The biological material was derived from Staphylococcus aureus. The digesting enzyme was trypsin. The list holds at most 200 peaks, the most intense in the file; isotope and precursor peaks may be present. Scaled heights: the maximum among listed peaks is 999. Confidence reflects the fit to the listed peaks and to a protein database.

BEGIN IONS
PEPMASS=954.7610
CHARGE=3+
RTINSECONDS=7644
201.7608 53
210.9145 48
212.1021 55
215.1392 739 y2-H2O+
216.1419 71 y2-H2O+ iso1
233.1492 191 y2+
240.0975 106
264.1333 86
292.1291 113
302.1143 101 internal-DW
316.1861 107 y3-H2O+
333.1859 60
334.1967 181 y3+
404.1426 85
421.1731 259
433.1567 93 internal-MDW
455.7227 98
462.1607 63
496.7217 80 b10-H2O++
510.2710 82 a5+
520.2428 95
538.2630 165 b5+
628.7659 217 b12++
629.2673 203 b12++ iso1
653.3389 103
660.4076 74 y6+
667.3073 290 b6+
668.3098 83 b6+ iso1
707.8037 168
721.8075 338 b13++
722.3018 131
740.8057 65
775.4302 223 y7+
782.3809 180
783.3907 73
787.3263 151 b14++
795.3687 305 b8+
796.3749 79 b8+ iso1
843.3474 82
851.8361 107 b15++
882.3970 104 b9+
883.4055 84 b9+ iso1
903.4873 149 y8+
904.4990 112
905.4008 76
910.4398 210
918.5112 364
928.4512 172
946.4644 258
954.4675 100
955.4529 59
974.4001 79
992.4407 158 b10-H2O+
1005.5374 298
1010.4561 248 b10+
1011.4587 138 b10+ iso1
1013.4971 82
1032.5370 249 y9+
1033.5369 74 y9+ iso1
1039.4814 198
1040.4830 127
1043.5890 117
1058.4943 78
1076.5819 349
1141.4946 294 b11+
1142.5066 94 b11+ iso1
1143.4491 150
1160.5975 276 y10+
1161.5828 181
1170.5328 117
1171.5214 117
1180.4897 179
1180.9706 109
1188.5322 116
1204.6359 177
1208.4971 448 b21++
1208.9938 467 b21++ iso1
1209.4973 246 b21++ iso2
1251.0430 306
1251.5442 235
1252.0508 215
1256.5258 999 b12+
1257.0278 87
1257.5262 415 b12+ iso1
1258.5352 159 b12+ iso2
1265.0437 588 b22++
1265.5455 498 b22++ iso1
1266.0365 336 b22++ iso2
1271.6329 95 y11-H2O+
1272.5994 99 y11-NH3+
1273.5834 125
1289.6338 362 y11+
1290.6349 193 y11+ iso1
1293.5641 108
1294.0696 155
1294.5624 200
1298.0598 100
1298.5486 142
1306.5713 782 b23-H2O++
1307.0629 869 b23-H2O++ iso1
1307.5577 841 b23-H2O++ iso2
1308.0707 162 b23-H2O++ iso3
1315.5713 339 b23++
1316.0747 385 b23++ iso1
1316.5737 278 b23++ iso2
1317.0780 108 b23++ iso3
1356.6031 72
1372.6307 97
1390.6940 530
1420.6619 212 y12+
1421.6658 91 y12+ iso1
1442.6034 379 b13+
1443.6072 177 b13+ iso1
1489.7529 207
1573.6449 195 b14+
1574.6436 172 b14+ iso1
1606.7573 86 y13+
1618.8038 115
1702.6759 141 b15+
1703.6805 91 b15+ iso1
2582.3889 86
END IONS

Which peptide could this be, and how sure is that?
  IGETHEGASQMDWMEQEQDRGITIT, secure, 99%

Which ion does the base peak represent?
m/z 1256.5258 is identified as b12+, representing the first 12 residues (IGETHEGASQMD), charge 1+.

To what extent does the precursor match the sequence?
From the calculated m/z, 954.7605, an error of +0.5 ppm follows.

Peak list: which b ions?
b5, b6, b8, b9, b10, b11, b12, b13, b14, b15, b21, b22 and b23.